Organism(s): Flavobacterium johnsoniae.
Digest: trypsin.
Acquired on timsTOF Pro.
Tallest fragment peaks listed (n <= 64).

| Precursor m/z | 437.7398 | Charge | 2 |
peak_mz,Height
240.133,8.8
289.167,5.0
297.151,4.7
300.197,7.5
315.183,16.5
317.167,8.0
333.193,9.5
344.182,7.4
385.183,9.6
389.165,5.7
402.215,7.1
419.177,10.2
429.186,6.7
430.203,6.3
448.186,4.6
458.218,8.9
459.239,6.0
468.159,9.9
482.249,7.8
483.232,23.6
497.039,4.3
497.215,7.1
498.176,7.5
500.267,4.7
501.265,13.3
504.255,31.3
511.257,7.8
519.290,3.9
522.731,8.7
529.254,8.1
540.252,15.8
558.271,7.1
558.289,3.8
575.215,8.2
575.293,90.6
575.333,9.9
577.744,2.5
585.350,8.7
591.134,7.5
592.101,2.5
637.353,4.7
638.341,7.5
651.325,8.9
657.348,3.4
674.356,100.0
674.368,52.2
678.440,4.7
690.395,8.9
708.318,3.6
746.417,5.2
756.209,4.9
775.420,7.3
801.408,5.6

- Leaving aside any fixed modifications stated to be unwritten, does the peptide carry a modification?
  No modification to report.

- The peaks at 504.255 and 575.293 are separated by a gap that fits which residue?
  Gap 71.038: alanine (A), residue mass 71.037.

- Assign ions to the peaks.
  333.19 = y2 +WK, 504.26 = y4 +GN, 575.29 = y5 +A, 674.36 = y6 +V, 300.20 = b3 +SIV, 315.18 = y2-18, 430.20 = y3-17, 558.27 = y5-17, 657.35 = y6-17, 429.19 = internal-AGNW

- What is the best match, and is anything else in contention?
  SIVAGNWK 90%